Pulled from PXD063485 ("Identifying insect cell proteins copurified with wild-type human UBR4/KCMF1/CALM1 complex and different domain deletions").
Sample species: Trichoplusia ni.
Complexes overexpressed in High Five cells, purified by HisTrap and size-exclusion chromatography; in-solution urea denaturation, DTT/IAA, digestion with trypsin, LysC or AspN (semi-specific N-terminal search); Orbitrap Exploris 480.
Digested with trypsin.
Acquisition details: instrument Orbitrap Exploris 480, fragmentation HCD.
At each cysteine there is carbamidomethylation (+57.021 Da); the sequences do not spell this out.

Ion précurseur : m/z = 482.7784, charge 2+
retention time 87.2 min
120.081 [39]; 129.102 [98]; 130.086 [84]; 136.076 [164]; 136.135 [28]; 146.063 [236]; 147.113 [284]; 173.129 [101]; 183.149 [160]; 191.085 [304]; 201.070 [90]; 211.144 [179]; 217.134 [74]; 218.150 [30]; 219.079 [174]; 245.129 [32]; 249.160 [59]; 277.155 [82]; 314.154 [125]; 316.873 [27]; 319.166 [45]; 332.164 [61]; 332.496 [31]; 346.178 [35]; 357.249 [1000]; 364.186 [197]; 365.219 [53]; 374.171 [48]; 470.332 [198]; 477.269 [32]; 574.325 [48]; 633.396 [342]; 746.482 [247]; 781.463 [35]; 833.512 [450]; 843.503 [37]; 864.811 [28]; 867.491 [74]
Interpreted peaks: 129.102: y1-H2O | 130.086: y1-NH3 | 136.076: immonium Y | 147.113: y1 | 183.149: internal-LP-CO | 191.085: a2 | 201.070: b2-H2O | 211.144: internal-LP | 219.079: b2 | 249.160: internal-LY-CO | 277.155: internal-LY | 314.154: b3-H2O | 332.164: b3 | 346.178: internal-SLY-H2O | 357.249: y3 | 364.186: internal-SLY | 470.332: y4 | 477.269: internal-SLYL | 633.396: y5 | 746.482: y6 | 833.512: y7
Proposed peptide: MSLYLPIK
Reliability: near certain
Mods: none
Precursor mass error: -4.2 ppm
Intensity explained: 82%
Cleavages seen: 6 of 7
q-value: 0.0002
Taxon: Trichoplusia ni
Precursor neutral mass: 963.542 Da